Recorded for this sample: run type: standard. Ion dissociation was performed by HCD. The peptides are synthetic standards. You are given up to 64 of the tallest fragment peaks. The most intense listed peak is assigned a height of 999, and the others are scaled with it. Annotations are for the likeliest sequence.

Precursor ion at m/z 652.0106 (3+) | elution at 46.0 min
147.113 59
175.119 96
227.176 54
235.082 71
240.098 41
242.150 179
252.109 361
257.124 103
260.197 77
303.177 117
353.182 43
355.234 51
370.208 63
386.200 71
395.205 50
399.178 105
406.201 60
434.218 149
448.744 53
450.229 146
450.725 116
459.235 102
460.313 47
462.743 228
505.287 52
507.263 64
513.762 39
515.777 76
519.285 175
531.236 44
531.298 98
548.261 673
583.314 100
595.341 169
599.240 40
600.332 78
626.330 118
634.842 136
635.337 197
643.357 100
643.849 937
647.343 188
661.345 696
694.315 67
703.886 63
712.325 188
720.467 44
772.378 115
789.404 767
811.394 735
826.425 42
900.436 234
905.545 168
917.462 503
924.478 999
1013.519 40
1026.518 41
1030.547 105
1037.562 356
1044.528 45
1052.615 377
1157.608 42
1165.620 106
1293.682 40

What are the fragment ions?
[(175.119, "y1"), (227.176, "internal LL"), (242.150, "internal LQ"), (257.124, "internal QQ"), (303.177, "y2"), (355.234, "internal LLQ"), (370.208, "internal LQQ"), (395.205, "y6^2"), (406.201, "b8^2"), (434.218, "y3"), (450.725, "y7-NH3^2"), (459.235, "y7^2"), (462.743, "b9^2"), (507.263, "y8-NH3^2"), (515.777, "y8^2"), (519.285, "b10^2"), (531.236, "y4-NH3"), (548.261, "y4"), (583.314, "b11^2"), (599.240, "b6"), (647.343, "b12^2"), (661.345, "y5"), (694.315, "b7-H2O"), (703.886, "b13^2"), (712.325, "b7"), (772.378, "y6-NH3"), (789.404, "y6"), (811.394, "b8"), (826.425, "b15^2"), (900.436, "y7-NH3"), (917.462, "y7"), (924.478, "b9"), (1013.519, "y8-NH3"), (1030.547, "y8"), (1037.562, "b10"), (1165.620, "b11"), (1293.682, "b12")]

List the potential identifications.
  DTASHSLVLLQQLNMQR (0.99)

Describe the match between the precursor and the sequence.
-0.1 ppm, based on a calculated m/z of 652.0107.

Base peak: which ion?
m/z 924.478 is labelled b9, which refers to the first 9 residues (DTASHSLVL), charge 1+.

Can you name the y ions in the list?
y1, y2, y3, y4, y5, y6, y7 and y8.